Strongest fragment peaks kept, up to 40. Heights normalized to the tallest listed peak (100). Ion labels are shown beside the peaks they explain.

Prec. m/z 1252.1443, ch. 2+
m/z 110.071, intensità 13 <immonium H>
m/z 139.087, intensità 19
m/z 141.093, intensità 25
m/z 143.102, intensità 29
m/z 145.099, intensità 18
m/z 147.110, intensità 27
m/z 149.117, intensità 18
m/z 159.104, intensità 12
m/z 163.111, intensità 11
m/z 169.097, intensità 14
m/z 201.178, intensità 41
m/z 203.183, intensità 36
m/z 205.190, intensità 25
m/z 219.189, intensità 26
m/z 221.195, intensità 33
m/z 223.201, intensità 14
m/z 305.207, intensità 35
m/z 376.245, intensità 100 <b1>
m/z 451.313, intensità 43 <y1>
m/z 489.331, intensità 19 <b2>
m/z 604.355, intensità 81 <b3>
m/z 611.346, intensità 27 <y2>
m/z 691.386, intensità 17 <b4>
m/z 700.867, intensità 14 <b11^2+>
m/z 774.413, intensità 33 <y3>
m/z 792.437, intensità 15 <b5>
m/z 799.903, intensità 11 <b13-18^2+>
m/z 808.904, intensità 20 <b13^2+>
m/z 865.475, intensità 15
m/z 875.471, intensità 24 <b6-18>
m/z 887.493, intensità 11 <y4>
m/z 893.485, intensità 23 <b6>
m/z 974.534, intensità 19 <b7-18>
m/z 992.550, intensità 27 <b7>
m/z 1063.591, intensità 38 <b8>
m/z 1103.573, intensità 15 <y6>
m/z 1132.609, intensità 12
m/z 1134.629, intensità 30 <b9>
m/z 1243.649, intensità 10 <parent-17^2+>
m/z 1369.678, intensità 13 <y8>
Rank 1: (itraq8)-ALDSTTVAAHESEIYC(cam)K(itraq8)
Conf.: very high
PTMs: an iTRAQ 8-plex tag on the N-terminus, carbamidomethylation on C16 and an iTRAQ 8-plex tag on K17 | Calculated monoisotopic mass: 2502.2886 Da | Matched intensity: 59% | Cleavages seen: 14 of 16 | Neutral mass: 2502.274 Da | Stretches of unproven order: H10-E11, S12-E13

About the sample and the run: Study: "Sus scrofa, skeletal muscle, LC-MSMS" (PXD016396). Source species: Sus scrofa domesticus. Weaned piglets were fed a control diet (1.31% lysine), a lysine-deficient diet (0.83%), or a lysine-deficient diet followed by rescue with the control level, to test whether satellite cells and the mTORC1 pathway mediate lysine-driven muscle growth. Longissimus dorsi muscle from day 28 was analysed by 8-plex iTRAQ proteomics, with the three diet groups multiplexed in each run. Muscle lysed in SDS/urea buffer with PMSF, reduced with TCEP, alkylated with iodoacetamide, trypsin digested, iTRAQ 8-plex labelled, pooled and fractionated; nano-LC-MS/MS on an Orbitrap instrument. Sample details: run type: fraction series; strain: Duroc x Landrace x Large White crossbred; material: longissimus dorsi skeletal muscle; multiplexed diets: control (1.31% lysine), lysine deficiency (0.83% lysine), lysine rescue, pooled reference; fraction: 10. Peptides were produced with trypsin as the protease. For these measurements the instrument was Orbitrap Fusion and fragmentation was done by HCD.